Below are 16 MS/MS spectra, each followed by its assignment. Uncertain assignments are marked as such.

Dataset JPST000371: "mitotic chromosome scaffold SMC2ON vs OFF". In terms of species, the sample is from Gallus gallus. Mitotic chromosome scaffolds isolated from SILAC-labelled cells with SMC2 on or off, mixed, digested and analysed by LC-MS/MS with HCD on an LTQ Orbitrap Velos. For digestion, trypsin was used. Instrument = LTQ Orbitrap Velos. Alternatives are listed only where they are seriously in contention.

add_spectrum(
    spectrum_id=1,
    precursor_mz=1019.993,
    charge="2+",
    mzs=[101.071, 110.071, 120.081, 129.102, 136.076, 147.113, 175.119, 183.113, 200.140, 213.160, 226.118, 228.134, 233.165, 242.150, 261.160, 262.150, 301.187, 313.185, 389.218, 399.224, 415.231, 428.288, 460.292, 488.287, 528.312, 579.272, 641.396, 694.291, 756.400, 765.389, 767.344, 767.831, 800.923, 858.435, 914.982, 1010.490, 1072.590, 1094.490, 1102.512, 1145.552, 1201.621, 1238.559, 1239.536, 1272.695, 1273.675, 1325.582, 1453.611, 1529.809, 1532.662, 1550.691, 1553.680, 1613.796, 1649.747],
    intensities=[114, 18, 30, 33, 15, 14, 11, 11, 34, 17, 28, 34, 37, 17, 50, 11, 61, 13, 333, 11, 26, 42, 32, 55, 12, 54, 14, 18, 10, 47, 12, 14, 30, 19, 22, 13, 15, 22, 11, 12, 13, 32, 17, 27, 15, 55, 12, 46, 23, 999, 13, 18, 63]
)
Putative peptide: FLQVPQSGSSELADSTESR isolated at M+1
Estimated probability: 0.99
Runners-up: -
Labelled peaks: {"y1": 175.119, "y2": 262.150, "y5": 579.272, "y6": 694.291, "y10": 1094.490, "y12": 1238.559, "y13": 1325.582, "y15": 1550.691, "y16": 1649.747, "b2": 261.160, "b3": 389.218, "b4": 488.287, "y15-18": 1532.662, "y15-17^2": 767.344, "a2": 233.165, "a4": 460.292, "precursor-18^2": 1010.490, "int. QV-28": 200.140, "int. PQ": 226.118, "int. QV": 228.134, "int. LQ": 242.150, "immonium Q": 101.071, "immonium F": 120.081}

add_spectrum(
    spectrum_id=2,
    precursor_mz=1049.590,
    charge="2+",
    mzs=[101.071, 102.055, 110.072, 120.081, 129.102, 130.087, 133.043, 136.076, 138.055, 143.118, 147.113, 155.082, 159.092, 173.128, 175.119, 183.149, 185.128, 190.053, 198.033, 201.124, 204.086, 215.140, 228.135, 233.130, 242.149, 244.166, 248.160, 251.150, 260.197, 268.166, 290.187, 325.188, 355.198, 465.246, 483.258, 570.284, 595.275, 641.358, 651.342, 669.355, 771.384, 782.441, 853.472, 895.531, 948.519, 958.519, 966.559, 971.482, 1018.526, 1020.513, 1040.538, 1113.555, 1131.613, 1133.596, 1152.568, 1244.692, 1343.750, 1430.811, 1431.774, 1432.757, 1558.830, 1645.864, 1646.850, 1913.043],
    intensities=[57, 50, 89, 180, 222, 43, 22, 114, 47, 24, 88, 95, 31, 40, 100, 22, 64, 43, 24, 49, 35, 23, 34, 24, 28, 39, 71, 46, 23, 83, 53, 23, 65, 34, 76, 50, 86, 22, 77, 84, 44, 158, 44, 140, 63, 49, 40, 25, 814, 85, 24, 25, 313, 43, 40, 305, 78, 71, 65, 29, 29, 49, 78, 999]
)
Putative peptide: LAPGLSQSVILPGGLVSMETK isolated at M+1
Estimated probability: 0.99
Runners-up: -
Labelled peaks: {"y1": 147.113, "y2": 248.160, "y5": 595.275, "y10": 1018.526, "y11": 1131.613, "y12": 1244.692, "y13": 1343.750, "y14": 1430.811, "y15": 1558.830, "y16": 1645.864, "y19": 1913.043, "b2": 185.128, "b9": 853.472, "b10": 966.559, "y1-18": 129.102, "y1-17": 130.087, "y19-17^2": 948.519, "int. PG": 155.082, "int. LS-28": 173.128, "int. LS": 201.124, "int. GGL": 228.135, "int. PGL": 268.166, "int. LPGG": 325.188, "int. PGLS": 355.198, "int. PGLSQ": 483.258, "int. PGLSQS": 570.284, "immonium Q": 101.071, "immonium E": 102.055}

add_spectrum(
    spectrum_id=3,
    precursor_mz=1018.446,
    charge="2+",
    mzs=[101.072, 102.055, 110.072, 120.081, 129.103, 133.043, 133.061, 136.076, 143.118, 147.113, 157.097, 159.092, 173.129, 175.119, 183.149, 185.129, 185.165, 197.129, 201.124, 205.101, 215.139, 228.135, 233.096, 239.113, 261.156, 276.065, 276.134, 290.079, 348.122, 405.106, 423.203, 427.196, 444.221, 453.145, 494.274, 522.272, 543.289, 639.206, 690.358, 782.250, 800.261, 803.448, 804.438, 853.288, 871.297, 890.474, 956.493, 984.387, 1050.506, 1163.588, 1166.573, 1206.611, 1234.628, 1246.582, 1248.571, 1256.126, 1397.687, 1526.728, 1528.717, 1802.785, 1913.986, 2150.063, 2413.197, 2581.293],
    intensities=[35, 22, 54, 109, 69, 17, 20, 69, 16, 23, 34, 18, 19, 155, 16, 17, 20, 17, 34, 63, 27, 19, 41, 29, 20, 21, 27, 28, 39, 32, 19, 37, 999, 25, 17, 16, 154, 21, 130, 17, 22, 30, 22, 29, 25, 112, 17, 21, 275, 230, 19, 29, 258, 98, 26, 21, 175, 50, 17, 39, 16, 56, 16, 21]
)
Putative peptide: TMDC(cam)EYALC(cam)SLFVPGDR isolated at M+2
Estimated probability: 0.99
Runners-up: -
Labelled peaks: {"y1": 175.119, "y4": 444.221, "y5": 543.289, "y6": 690.358, "y7": 803.448, "y8": 890.474, "y9": 1050.506, "y10": 1163.588, "y11": 1234.628, "y12": 1397.687, "y13": 1526.728, "b2": 233.096, "b3": 348.122, "b6": 800.261, "b7": 871.297, "b8": 984.387, "y4-17": 427.196, "b6-18": 782.250, "b7-18": 853.288, "a2": 205.101, "int. SL-28": 173.129, "int. AL": 185.129, "int. VP": 197.129, "int. SL": 201.124, "int. DC(cam)": 276.065, "int. C(cam)E": 290.079, "int. DC(cam)E": 405.106, "int. C(cam)EY": 453.145, "immonium E": 102.055, "immonium F": 120.081, "immonium C(cam)": 133.043, "immonium Y": 136.076}

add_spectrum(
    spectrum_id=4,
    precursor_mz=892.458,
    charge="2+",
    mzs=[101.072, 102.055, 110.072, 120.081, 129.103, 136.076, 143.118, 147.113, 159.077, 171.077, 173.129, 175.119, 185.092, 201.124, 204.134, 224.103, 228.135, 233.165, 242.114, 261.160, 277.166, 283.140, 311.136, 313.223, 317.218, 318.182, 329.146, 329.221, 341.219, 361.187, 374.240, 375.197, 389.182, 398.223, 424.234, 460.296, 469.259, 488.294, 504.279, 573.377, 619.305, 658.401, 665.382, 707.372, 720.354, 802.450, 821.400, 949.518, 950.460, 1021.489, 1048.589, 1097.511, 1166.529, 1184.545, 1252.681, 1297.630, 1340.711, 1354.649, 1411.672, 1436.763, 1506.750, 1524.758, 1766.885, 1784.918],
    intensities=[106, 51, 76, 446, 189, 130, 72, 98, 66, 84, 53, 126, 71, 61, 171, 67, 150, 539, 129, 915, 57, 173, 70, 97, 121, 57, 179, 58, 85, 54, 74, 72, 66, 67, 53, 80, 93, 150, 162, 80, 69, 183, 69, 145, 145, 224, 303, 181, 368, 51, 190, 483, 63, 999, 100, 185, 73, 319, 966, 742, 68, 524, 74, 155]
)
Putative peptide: ASTSPSGFVFGSPLMLGK isolated at M+1
Estimated probability: 0.99
Runners-up: -
Labelled peaks: {"y1": 147.113, "y2": 204.134, "y3": 317.218, "y6": 658.401, "y8": 802.450, "y9": 949.518, "y10": 1048.589, "y12": 1252.681, "y14": 1436.763, "b2": 159.077, "y1-18": 129.103, "b3-18": 242.114, "b4-18": 329.146, "int. PSGF": 389.182, "immonium F": 120.081}

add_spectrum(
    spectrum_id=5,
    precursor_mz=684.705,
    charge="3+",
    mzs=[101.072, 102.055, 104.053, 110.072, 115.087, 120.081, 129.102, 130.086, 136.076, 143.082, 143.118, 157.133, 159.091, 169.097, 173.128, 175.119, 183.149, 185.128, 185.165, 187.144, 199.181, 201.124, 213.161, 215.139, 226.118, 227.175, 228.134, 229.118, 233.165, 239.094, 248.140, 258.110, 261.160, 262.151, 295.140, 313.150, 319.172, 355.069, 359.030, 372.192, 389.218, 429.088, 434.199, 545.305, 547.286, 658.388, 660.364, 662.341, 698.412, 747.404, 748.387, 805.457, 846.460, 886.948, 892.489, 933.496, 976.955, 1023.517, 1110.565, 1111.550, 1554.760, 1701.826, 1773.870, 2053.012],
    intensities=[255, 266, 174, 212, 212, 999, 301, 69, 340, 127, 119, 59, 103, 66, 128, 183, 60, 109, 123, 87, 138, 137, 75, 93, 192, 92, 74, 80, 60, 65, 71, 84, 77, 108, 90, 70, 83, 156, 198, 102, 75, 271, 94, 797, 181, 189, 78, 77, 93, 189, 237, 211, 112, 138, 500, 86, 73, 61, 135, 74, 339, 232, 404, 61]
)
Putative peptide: QFILLTPQSMSFLPVSSR isolated at M+1
Estimated probability: 0.99
Runners-up: -
Labelled peaks: {"y1": 175.119, "y2": 262.151, "y5": 545.305, "y6": 658.388, "y7": 805.457, "y8": 892.489, "y10": 1110.565, "b3": 389.218, "b3-17": 372.192, "a1": 101.072, "a2": 248.140, "int. PQS-18": 295.140, "int. PQS": 313.150, "immonium M": 104.053, "immonium F": 120.081}

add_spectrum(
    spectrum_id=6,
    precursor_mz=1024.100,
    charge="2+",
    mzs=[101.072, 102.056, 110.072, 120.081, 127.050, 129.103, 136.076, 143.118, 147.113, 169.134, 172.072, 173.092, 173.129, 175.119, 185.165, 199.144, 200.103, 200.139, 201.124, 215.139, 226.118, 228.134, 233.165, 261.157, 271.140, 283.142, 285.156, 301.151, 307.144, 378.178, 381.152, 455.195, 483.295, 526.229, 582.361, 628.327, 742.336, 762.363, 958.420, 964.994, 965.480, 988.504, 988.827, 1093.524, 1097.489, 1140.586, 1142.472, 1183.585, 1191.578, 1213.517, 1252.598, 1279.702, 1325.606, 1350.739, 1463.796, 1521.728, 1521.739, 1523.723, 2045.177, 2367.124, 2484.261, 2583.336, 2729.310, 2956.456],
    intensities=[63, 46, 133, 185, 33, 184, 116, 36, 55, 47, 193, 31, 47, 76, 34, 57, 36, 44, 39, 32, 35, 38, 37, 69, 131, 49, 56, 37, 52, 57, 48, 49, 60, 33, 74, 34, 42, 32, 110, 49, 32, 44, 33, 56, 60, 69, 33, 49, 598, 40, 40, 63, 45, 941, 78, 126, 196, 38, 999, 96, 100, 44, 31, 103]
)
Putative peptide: VVVNGLIPIHEDASLLISR isolated at M+2
Estimated probability: 0.40
Runners-up: -
Labelled peaks: {"y1": 175.119, "y12": 1350.739, "b2": 199.144, "b6": 582.361, "precursor": 2045.177, "int. VNG": 271.140, "int. NGL": 285.156, "immonium E": 102.056, "immonium H": 110.072}

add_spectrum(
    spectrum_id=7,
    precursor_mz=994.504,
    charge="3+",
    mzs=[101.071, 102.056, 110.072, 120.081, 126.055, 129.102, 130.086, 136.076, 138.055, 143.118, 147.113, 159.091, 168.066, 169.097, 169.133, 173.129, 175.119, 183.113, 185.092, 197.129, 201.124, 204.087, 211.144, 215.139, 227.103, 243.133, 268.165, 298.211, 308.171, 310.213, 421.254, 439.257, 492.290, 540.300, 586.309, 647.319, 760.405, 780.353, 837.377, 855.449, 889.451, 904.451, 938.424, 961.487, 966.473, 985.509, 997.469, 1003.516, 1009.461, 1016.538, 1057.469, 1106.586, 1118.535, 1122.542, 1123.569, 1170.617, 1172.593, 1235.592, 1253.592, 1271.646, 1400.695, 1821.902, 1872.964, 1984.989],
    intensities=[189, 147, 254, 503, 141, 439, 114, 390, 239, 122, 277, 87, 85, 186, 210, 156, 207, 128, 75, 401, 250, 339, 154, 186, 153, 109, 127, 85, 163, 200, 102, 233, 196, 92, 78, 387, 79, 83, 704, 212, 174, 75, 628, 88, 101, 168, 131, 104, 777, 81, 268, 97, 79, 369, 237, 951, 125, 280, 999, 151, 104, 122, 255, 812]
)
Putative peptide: AVHIAPVATM(ox)VFDSTSTLLATGGC(cam)DSTIK isolated at M+2
Estimated probability: 0.90
Runners-up: -
Labelled peaks: {"y1": 147.113, "y7": 780.353, "y8": 837.377, "y9": 938.424, "y10": 1009.461, "y11": 1122.542, "b3": 308.171, "b4": 421.254, "b5": 492.290, "b11": 1106.586, "y1-18": 129.102, "y1-17": 130.086, "y24-18^2": 1235.592, "a2": 143.118, "int. APV": 268.165, "int. LLA": 298.211, "immonium H": 110.072, "immonium F": 120.081}

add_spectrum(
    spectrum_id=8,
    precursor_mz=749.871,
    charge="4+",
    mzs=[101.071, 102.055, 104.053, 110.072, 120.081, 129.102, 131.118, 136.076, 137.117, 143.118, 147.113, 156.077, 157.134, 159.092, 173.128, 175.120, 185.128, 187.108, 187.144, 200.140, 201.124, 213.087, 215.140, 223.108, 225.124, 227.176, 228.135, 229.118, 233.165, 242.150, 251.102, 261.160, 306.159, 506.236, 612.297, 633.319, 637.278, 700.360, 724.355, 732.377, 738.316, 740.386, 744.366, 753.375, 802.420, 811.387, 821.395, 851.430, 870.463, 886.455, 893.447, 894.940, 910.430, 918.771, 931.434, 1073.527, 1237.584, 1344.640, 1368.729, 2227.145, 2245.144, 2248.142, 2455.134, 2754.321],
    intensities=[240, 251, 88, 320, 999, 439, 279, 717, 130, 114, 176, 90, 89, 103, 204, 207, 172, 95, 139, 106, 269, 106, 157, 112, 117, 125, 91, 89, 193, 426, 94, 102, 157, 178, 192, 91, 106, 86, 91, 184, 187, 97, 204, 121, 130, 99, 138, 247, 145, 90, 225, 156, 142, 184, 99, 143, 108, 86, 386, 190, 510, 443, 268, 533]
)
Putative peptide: LQWLHQQELSEMKHNLELTMAEMR isolated at M+1
Estimated probability: 0.85
Runners-up: -
Labelled peaks: {"y1": 175.120, "y2": 306.159, "y4": 506.236, "y5": 637.278, "y6": 738.316, "y11": 1344.640, "y15^2": 910.430, "y20": 2455.134, "y22": 2754.321, "y22^3": 918.771, "b2": 242.150, "b14^2": 894.940, "b18^3": 753.375, "b2-17": 225.124, "immonium Q": 101.071, "immonium E": 102.055, "immonium M": 104.053, "immonium H": 110.072, "immonium W": 159.092}

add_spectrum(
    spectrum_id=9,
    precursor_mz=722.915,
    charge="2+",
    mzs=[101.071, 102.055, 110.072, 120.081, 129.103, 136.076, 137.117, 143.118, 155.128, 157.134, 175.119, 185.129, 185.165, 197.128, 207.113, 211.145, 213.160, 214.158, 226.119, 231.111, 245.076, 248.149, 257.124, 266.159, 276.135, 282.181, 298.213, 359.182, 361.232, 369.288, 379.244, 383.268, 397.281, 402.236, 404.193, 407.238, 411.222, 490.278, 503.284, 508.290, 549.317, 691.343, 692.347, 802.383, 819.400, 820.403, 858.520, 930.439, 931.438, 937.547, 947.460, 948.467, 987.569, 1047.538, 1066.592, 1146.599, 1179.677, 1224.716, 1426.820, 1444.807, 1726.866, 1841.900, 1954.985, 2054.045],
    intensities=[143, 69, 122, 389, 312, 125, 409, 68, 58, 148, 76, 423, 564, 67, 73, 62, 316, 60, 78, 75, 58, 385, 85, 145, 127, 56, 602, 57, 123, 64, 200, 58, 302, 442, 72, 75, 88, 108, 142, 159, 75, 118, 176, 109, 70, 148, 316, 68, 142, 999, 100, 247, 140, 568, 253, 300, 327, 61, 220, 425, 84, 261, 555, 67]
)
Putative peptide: EK(+8)LEPVESLSGIK(+8)
Estimated probability: 0.75
Runners-up: -
Labelled peaks: {"y1": 155.128, "y9": 937.547, "y10": 1066.592, "y11": 1179.677, "b2": 266.159, "b3": 379.244, "b4": 508.290, "y1-18": 137.117, "b2-18": 248.149, "b3-18": 361.232, "b4-18": 490.278, "a1": 102.055}

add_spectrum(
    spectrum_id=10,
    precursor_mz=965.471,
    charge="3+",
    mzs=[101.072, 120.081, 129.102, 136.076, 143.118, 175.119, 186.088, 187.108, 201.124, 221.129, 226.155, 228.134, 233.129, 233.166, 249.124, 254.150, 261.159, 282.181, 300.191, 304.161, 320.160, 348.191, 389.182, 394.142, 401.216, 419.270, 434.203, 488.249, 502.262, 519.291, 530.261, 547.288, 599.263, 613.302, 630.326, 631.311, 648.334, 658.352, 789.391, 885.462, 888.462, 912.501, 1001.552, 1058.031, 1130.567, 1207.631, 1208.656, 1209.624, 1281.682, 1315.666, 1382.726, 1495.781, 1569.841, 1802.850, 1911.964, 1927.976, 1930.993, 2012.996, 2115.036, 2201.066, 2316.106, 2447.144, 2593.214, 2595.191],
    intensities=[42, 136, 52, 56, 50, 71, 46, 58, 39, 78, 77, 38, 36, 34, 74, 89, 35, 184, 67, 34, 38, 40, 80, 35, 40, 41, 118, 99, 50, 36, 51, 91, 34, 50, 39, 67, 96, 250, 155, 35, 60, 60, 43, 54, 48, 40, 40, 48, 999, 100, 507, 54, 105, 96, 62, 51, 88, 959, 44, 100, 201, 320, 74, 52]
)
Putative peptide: VSLFMDSTPLGSEDVGQEIVMPKEER isolated at M+1
Estimated probability: 0.99
Runners-up: -
Labelled peaks: {"y1": 175.119, "y2": 304.161, "y5": 658.352, "y6": 789.391, "y7": 888.462, "y8": 1001.552, "y11": 1315.666, "y16": 1802.850, "y18": 2012.996, "y20": 2201.066, "y21": 2316.106, "y22": 2447.144, "b2": 187.108, "b3": 300.191, "b3-18": 282.181, "int. GQ": 186.088, "int. SL": 201.124, "int. PK": 226.155, "int. LF-28": 233.166, "int. LF": 261.159, "int. SLF": 348.191, "int. FMD": 394.142, "int. PLGSED": 599.263, "immonium Q": 101.072, "immonium F": 120.081}

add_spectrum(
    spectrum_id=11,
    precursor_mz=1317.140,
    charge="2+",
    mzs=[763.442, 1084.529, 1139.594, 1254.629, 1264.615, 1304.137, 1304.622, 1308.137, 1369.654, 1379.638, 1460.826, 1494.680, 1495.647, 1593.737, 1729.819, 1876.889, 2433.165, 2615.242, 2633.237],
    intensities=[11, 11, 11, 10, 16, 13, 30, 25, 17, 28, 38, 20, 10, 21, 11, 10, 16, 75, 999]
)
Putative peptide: AEK(+8)EYQFK(+8)VDDEENEHQLSLR(+10)
Estimated probability: 0.90
Runners-up: -
Labelled peaks: {"y6": 763.442, "y10": 1264.615, "y11": 1379.638, "y12": 1494.680, "y13": 1593.737, "y14": 1729.819, "y15": 1876.889, "y17^2": 1084.529, "y19": 2433.165, "b9": 1139.594, "b10": 1254.629, "b11": 1369.654, "precursor-18^2": 1308.137}

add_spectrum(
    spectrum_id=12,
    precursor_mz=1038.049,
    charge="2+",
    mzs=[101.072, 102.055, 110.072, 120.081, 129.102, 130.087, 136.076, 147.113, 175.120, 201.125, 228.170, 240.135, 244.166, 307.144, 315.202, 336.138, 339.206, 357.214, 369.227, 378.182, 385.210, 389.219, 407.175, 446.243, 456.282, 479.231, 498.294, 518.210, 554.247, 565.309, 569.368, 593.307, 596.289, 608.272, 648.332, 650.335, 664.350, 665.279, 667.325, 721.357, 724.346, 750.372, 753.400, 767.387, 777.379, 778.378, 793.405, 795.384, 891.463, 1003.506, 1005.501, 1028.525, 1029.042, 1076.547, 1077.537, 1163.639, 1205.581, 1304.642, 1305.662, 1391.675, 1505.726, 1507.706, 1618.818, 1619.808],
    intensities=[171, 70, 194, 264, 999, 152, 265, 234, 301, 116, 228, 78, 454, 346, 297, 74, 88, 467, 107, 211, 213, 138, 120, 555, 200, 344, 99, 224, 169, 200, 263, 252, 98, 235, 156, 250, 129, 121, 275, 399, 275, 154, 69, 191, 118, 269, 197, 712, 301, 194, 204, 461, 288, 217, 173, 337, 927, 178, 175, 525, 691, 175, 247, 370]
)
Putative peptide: VKEVLNSVEANGILETAC(cam)K isolated at M+1
Estimated probability: 0.99
Runners-up: -
Labelled peaks: {"y1": 147.113, "y2": 307.144, "y3": 378.182, "y4": 479.231, "y5": 608.272, "y6": 721.357, "y8": 891.463, "y9": 1005.501, "y10": 1076.547, "y11": 1205.581, "y12": 1304.642, "y13": 1391.675, "y14": 1505.726, "y15": 1618.818, "b2": 228.170, "b3": 357.214, "b4": 456.282, "b5": 569.368, "y1-18": 129.102, "y1-17": 130.087, "b3-18": 339.206, "precursor-17^2": 1029.042, "immonium E": 102.055, "y15 M+1": 1619.808}

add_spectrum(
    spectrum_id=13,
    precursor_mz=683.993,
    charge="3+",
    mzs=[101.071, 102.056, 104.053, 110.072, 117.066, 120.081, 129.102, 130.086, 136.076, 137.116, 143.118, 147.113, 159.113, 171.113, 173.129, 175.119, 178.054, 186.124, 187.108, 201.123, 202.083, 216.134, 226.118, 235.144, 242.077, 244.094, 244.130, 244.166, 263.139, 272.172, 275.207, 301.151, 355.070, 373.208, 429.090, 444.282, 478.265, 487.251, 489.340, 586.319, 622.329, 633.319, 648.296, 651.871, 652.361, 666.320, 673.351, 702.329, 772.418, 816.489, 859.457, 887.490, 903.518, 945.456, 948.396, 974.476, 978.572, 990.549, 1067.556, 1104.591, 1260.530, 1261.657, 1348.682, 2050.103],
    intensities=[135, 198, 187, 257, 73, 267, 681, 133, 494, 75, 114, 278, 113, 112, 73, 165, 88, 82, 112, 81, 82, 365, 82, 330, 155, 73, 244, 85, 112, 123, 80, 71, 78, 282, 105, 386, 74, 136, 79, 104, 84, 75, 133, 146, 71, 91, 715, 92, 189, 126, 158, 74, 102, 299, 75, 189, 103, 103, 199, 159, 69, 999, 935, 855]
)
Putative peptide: (cam)-SVLKEDTDMDSVSVNPEK
Estimated probability: 0.70
Runners-up: -
Labelled peaks: {"y1": 147.113, "y3": 373.208, "y3^2": 187.108, "y4": 487.251, "y5": 586.319, "y6": 673.351, "y7": 772.418, "y8": 859.457, "y9": 974.476, "b2": 244.130, "b8": 945.456, "y1-18": 129.102, "y1-17": 130.086, "b2-18": 226.118, "b11-18": 1260.530, "a1": 117.066, "a2": 216.134, "int. SVN": 301.151, "immonium E": 102.056, "immonium M": 104.053}

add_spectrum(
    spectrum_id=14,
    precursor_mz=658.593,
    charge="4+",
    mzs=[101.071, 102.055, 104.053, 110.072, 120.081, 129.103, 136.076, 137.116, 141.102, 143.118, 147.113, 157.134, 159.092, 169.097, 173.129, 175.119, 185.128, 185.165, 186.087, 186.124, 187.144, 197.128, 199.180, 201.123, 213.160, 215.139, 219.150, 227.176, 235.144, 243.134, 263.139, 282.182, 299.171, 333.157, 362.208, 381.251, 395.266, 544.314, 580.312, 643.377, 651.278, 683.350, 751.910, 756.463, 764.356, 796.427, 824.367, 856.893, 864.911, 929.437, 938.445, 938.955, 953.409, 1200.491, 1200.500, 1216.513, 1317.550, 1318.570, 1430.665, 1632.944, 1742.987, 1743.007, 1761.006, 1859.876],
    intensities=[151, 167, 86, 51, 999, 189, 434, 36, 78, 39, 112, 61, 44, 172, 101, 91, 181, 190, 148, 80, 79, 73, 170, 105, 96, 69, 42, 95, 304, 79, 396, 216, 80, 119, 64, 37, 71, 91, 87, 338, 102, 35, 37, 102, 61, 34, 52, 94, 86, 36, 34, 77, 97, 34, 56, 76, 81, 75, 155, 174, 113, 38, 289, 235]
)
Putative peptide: VYVPALIFGQLLTSSNYDDDEK(+8)K(+8)
Estimated probability: 0.90
Runners-up: -
Labelled peaks: {"y10": 1216.513, "y12": 1430.665, "y15^2": 864.911, "y16^2": 938.445, "b2": 263.139, "b3": 362.208, "b6": 643.377, "b7": 756.463, "y1-18": 137.116, "y16-18^2": 929.437, "a2": 235.144, "int. PAL": 282.182, "int. GQL": 299.171, "int. FGQ": 333.157, "int. VPAL": 381.251, "int. PALI": 395.266, "immonium Q": 101.071, "immonium E": 102.055, "immonium F": 120.081, "immonium Y": 136.076}

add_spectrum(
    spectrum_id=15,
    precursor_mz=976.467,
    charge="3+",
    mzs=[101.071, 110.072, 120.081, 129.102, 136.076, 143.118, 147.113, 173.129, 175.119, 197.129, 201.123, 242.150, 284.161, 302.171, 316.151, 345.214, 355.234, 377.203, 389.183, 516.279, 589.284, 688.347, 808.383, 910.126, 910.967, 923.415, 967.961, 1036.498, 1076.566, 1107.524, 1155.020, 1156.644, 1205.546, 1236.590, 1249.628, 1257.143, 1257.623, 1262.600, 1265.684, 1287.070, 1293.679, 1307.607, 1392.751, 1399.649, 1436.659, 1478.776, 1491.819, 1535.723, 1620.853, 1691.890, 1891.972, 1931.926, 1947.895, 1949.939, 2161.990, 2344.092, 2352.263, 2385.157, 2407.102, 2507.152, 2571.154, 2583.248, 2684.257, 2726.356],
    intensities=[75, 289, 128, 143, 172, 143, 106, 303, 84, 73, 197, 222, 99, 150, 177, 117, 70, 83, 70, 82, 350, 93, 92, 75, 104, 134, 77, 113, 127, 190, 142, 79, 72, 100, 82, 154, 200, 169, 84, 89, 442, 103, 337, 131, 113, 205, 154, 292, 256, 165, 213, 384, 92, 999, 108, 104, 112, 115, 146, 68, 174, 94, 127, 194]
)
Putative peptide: AAVLYVM(ox)DVSEQC(cam)GHSLEEQVELFR isolated at M+2
Estimated probability: 0.70
Runners-up: -
Labelled peaks: {"y1": 175.119, "y16": 1947.895, "y18": 2161.990, "y19^2": 1155.020, "y21": 2571.154, "y22": 2684.257, "b3": 242.150, "b4": 355.234, "y20-64": 2344.092, "y21-64": 2507.152, "immonium Q": 101.071, "immonium H": 110.072, "immonium F": 120.081, "immonium Y": 136.076}

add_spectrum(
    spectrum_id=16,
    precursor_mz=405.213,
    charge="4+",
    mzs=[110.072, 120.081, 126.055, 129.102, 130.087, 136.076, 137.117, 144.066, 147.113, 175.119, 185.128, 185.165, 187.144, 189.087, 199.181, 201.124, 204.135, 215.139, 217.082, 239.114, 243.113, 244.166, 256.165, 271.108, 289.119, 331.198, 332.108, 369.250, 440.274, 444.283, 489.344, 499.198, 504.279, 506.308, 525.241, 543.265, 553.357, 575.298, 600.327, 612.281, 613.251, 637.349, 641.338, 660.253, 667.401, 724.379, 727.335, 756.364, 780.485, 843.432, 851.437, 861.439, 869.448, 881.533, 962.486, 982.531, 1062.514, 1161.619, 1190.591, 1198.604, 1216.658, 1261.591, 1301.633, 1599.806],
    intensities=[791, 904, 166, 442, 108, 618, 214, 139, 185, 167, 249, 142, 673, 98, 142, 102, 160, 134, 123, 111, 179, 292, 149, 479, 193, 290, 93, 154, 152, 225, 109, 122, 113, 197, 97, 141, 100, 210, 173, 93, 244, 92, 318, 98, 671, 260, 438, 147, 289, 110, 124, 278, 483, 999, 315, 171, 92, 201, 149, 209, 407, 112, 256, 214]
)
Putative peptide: K(+8)YQDITHSMHLAR(+10)
Estimated probability: 0.99
Runners-up: -
Labelled peaks: {"y1": 185.128, "y2": 256.165, "y3": 369.250, "y4": 506.308, "y5": 637.349, "y6": 724.379, "y7": 861.439, "y8": 962.486, "y10": 1190.591, "b4": 543.265, "y7-18": 843.432, "y11-17": 1301.633, "immonium H": 110.072, "immonium Y": 136.076}